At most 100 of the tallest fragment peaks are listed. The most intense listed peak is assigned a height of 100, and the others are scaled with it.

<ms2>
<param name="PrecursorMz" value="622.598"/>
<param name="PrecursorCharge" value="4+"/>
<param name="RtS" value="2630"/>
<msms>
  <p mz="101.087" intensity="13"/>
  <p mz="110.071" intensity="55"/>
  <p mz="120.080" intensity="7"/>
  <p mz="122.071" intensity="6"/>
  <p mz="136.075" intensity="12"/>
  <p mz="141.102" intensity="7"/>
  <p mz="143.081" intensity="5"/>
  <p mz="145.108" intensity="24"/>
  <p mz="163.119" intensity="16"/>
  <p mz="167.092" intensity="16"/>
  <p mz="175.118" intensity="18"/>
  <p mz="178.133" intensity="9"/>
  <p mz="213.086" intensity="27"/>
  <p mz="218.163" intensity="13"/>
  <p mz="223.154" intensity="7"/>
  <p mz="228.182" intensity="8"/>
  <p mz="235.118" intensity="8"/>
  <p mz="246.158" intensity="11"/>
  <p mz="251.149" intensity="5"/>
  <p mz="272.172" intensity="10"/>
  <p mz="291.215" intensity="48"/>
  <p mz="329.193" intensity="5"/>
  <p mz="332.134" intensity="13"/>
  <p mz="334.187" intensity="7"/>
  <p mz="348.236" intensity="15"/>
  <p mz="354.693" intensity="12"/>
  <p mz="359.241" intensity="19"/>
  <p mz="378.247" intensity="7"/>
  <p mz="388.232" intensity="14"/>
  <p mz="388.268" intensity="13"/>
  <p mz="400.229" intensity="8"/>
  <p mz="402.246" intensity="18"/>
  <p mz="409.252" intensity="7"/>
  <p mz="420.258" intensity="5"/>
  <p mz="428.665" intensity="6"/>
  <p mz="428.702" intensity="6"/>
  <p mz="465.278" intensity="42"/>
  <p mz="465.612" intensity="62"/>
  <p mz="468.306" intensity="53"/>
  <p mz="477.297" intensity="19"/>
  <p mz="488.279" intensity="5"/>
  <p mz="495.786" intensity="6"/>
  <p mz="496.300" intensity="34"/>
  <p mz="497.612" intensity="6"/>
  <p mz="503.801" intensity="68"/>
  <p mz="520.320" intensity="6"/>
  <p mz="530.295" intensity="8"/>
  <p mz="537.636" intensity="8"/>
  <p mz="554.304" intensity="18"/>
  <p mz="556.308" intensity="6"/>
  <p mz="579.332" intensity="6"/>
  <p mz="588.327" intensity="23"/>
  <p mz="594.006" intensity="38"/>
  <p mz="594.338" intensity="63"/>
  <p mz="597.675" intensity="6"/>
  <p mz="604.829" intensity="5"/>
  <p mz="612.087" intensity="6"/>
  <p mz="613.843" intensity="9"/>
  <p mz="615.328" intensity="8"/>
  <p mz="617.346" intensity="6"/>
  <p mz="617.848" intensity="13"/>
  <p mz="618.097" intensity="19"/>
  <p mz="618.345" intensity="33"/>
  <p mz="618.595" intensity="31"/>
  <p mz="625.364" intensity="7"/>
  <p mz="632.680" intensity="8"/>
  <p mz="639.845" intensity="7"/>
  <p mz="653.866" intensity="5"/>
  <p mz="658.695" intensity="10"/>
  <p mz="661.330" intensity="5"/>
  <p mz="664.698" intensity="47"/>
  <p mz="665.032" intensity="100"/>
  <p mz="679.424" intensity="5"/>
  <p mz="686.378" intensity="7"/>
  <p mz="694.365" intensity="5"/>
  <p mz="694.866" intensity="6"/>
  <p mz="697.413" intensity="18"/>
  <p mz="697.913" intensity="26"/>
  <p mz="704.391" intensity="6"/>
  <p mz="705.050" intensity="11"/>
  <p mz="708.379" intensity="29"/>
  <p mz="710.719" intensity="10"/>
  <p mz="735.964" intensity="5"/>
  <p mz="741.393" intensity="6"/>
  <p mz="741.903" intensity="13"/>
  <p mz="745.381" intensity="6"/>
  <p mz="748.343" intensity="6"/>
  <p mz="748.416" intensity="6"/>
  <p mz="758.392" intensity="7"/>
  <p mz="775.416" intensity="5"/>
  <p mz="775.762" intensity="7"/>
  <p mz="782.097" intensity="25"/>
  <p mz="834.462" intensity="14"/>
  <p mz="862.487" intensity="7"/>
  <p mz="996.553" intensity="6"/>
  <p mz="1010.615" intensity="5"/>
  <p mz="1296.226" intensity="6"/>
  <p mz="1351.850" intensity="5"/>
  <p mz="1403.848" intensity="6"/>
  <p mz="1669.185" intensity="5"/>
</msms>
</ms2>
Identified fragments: immonium H at 110.071, cleaved tag at 145.108, a1+ at 218.163, b1+ at 246.158, y1+ at 291.215, b5++ at 354.693, b2+ at 359.241, y7+++ at 465.278, y7+++ isotope at 465.612, a3+ at 468.306, y2+ at 477.297, b3+ at 496.300, y5++ at 503.801, y10+++ at 556.308, y3-NH3+ at 588.327, y11+++ at 594.006, y11+++ isotope at 594.338, p-H2O++++ at 618.097, p-NH3++++ at 618.345, p-NH3++++ isotope at 618.595, y13+++ at 664.698, y13+++ isotope at 665.032, y7++ at 697.413, y7++ isotope at 697.913, b5+ at 708.379, b11++ at 741.393, y13++ at 996.553
Possible peptides: {"(itraq4)-TLHPDLGTDK(itraq4)DK(itraq4)EQWK(itraq4)": "confident"}
Elemental formula: C100[13C]12H179N27[15N]4O32
Share of listed intensity explained: 59%
Backbone bonds with an ion: 9 of 15
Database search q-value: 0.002
Protein's organism: Homo sapiens
Residues whose order the peaks leave open: P4-D5, G7-D9, K10-D11, K12-Q14

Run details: The sample under study is from Homo sapiens. Sample conditions: material: brain vessel tissue; groups in itraq mix: control and three intracranial aneurysm subgroups (pooled). Digestion was done with trypsin. The instrument was LTQ Orbitrap, and the fragmentation method was HCD.